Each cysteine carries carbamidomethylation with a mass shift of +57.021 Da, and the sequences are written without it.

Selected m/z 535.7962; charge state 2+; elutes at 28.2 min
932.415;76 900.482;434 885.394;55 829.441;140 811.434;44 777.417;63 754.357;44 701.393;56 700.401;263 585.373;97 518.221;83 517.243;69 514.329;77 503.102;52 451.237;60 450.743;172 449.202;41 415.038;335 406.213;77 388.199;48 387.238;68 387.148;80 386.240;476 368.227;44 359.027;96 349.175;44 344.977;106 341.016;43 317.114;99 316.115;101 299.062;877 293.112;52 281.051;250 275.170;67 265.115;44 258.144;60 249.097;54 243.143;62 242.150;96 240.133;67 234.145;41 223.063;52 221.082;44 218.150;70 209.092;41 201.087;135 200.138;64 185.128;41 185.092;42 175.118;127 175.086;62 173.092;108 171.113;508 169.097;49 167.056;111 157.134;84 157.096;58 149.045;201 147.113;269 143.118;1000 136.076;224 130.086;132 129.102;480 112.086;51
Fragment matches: a2 (143.118); b2 (171.113); y1-H2O (129.102); y4 (386.240); y9 (900.482); y1 (147.113); y7 (700.401); y9(2+) (450.743); y8 (829.441); internal AE (201.087); y1-NH3 (130.086); internal AE-CO (173.092); internal AED (316.115); y6 (585.373); b3 (242.150); internal AEDA (387.148); y5 (514.329); y2 (218.150); internal PAA (240.133); y2-H2O (200.138); internal PA (169.097); y8-H2O (811.434); y4-H2O (368.227)
Candidate peptides:
* AVAEDAKPAAK (prob. 99%)
Modifications: none; Precursor mass error: +1.0 ppm; Intensity explained: 54%; Backbone bonds with an ion: 8 of 10; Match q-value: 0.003; Neutral mass: 1069.578 Da; Cleavage: one end was not made by the enzyme

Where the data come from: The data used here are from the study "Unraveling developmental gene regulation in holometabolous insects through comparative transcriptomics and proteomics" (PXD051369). The sample is from Bombyx mori. Experimental condition: material: whole animal; time: egg, freshly laid (white); stage: egg. Digest: trypsin. Tandem mass spectra were obtained on Orbitrap Exploris 480 by means of HCD fragmentation.